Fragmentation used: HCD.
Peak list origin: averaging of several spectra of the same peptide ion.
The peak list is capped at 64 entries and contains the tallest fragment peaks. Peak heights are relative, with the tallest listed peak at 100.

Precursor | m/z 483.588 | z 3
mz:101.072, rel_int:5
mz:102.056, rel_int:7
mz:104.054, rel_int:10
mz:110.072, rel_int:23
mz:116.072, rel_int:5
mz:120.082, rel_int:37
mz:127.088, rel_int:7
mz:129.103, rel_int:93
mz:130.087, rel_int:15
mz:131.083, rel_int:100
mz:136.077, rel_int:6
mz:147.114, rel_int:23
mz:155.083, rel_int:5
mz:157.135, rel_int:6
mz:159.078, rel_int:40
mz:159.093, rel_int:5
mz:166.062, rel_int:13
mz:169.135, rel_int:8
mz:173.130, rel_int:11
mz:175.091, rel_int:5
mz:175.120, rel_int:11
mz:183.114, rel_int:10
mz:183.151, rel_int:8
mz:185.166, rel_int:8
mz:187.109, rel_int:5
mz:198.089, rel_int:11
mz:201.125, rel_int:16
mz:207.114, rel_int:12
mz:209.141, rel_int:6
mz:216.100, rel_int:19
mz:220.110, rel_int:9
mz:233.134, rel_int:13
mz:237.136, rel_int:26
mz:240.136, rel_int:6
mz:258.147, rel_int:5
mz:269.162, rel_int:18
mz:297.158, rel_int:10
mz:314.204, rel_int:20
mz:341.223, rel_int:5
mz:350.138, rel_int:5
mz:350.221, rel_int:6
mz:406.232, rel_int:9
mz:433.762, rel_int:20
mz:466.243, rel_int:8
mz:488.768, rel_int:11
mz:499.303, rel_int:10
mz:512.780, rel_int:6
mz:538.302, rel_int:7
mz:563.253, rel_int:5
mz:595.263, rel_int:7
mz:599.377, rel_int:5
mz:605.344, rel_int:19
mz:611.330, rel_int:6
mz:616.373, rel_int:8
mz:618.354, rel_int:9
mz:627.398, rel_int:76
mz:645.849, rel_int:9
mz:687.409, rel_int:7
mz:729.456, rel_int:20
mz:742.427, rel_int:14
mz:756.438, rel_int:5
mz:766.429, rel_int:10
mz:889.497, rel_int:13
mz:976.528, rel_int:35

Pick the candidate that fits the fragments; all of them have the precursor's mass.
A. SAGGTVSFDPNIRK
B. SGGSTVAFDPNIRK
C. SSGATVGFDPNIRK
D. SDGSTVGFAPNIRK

Answer A: SAGGTVSFDPNIRK.

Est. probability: 0.99
Interpreted peaks: immonium F = 120.082; y1-H2O = 129.103; y1-NH3 = 130.087; a2 = 131.083; y1 = 147.114; b2 = 159.078; int(TV-CO) = 173.130; int(TV-H2O) = 183.114; int(VS) = 187.109; b3-H2O = 198.089; int(TV) = 201.125; b3 = 216.100; int(GTV-H2O) = 240.136; int(GTV) = 258.147; y5^2 = 314.204; int(SFD) = 350.138; y8^2 = 488.768; y9^2 = 538.302; y5 = 627.398; y12^2 = 645.849; y6 = 742.427; y7 = 889.497; y8 = 976.528